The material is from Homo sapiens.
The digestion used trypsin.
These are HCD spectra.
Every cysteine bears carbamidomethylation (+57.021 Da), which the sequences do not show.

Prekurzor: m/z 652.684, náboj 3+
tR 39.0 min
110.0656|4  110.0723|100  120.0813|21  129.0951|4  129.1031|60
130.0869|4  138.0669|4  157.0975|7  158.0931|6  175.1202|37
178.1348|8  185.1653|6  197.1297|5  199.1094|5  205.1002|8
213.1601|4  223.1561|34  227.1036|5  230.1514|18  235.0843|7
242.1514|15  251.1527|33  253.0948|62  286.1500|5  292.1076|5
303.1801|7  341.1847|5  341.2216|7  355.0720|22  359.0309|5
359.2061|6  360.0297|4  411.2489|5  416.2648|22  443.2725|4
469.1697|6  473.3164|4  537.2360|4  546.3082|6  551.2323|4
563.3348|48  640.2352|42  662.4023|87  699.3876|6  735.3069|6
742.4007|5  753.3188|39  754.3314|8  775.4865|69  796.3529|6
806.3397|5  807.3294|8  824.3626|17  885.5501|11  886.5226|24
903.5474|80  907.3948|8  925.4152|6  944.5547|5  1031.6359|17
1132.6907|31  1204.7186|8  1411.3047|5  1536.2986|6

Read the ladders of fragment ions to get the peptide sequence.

The precursor ion (m/z 652.684, charge 3+) has a neutral mass of 1955.030 Da.

Starting from water plus a proton (19.018), the y series reads from the C-terminus:
y1 175.1202: +156.1024 = R
y2 303.1801: +128.0599 = Q
y3 416.2648: +113.0847 = L/I
y4 563.3348: +147.0700 = F
y5 662.4023: +99.0675 = V
y6 775.4865: +113.0842 = L/I
y7 903.5474: +128.0609 = Q
y8 1031.6359: +128.0885 = K
y9 1132.6907: +101.0548 = T
Mass difference, last y ion to MH+: 823.35 = a gap, not read here

b series, N-terminal end first, starting from the mass of a proton (1.007):
b2 253.0948: +252.0875 = a gap, perhaps D + H
b4 469.1697: +216.0749 = a gap, perhaps D + T, or E + S
b6 640.2352: +171.0655 = a gap, perhaps G + N
b7 753.3188: +113.0836 = L/I
b8 824.3626: +71.0438 = A
b9 925.4152: +101.0526 = T

From these steps alone: [252.0875 Da][216.0749 Da][171.0655 Da]LATKQLVFLQR. L = Leu or Ile.

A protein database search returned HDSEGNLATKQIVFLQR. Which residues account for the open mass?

HD accounts for the 252.0875 gap (calc. 252.086).
SE accounts for the 216.0749 gap (calc. 216.075).
GN accounts for the 171.0655 gap (calc. 171.064).
Total: 1955.022 Da calculated, 1955.030 Da from the precursor.

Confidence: almost certain
Fragment assignments: y1 at 175.1202, y2 at 303.1801, y3 at 416.2648, y4 at 563.3348, y5 at 662.4023, y6 at 775.4865, y7 at 903.5474, y8 at 1031.6359, y9 at 1132.6907, b2 at 253.0948, b4 at 469.1697, b6 at 640.2352, b7 at 753.3188, b8 at 824.3626, b9 at 925.4152, y1-NH3 at 158.0931, y2-NH3 at 286.1500, y4-NH3 at 546.3082, y7-NH3 at 886.5226, b7-H2O at 735.3069, b8-H2O at 806.3397, b8-NH3 at 807.3294, b9-H2O at 907.3948, int. IV-CO at 185.1653, int. IV at 213.1601, int. TK at 230.1514, int. QI at 242.1514, int. QIV at 341.2216, int. IVFL at 473.3164, immonium H at 110.0723, immonium F at 120.0813